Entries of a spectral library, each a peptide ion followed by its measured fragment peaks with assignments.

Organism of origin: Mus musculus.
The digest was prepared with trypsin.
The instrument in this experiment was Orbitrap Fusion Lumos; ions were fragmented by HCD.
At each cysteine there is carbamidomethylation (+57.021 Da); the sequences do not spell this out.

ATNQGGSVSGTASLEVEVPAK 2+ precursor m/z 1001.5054
169.096 49 internal PA
218.149 88 y(2)+
226.081 81
243.108 188 internal NQ
269.124 71 b(3)-H2O+
287.134 51 b(3)+
304.161 144
315.203 999 y(3)+
344.155 56 internal TNQ
357.150 41 internal NQGG
397.182 37 b(4)-H2O+
414.271 240 y(4)+
415.194 101 b(4)+
420.149 36
429.232 37 internal SLEV
472.213 43 b(5)+
543.311 130 y(5)+
581.237 69
598.261 65 b(7)-H2O+
599.248 61 b(7)-NH3+
616.268 42 b(7)+
628.292 57
629.311 36
635.279 38
642.383 167 y(6)+
646.299 81
652.297 46
662.289 36
679.320 39
680.303 107
697.324 81 b(8)-H2O+
698.313 68 b(8)-NH3+
715.332 42 b(8)+
727.357 78
745.373 96
771.424 146 y(7)+
787.385 58
856.399 84
868.446 38
874.417 129
884.508 57 y(8)+
886.441 49
925.410 40
955.474 89
971.542 167 y(9)+
972.527 46
973.487 126
1012.470 39
1042.575 181 y(10)+
1143.627 94 y(11)+
1156.558 41
1170.531 86
1200.651 418 y(12)+
1269.660 53 y(13)-H2O+
1284.617 46
1287.676 899 y(13)+
1287.946 94
1288.414 81
1386.740 196 y(14)+
1473.774 142 y(15)+
1474.759 84
1530.786 177 y(16)+
1569.801 42 y(17)-H2O+
1587.825 355 y(17)+
Probability correct: 0.99

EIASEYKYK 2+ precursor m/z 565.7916
110.071 61
120.081 60
129.102 134 y(1)-H2O+
129.110 25
130.086 54 y(1)-NH3+
147.112 63 y(1)+
175.118 42
197.128 117
215.138 359 a(2)+
243.134 68 b(2)+
292.167 55 y(2)-H2O+
409.209 72 y(6)++
485.359 999
512.233 64 b(5)-H2O+
517.304 45
532.062 57
541.567 102
541.815 107
548.279 59
549.331 66
549.573 103
556.787 250 parent-H2O++
557.810 57
601.334 94 y(4)+
730.384 87
764.216 61
817.407 163 y(6)+
888.444 280 y(7)+
Probability correct: 0.99

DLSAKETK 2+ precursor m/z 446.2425
129.102 179 y(1)-H2O+
130.086 31 y(1)-NH3+
141.102 20
145.061 26
147.113 70 y(1)+
149.045 58
150.045 29
167.056 68
168.055 30
171.112 19
173.129 18
175.119 31
183.113 48
187.144 142
200.140 32 internal AK
201.105 73
201.123 999 a(2)+
201.140 64
215.139 30
216.098 26
224.064 21
226.043 19
229.118 154 b(2)+
230.149 35 y(2)-H2O+
234.109 24
240.134 21
248.160 164 y(2)+
287.171 42 internal SAK
298.141 35 b(3)-H2O+
316.152 29 b(3)+
325.987 24
332.188 151 y(6)++
335.149 22
341.019 57
342.019 146
343.014 30
359.028 266
359.192 65 y(3)-H2O+
360.029 671
360.080 37
361.026 148
377.202 52 y(3)+
388.728 77 y(7)++
398.205 31
416.214 113 internal SAKE
418.190 20
424.242 35
430.087 52
435.505 26
437.236 47 parent-H2O++
482.185 20
487.293 23
493.218 37
503.223 18
505.296 70 y(4)+
517.260 56
576.334 133 y(5)+
605.303 31
644.323 55 b(6)+
645.349 65
653.252 51
663.242 18
663.369 575 y(6)+
676.336 134
Probability correct: 0.99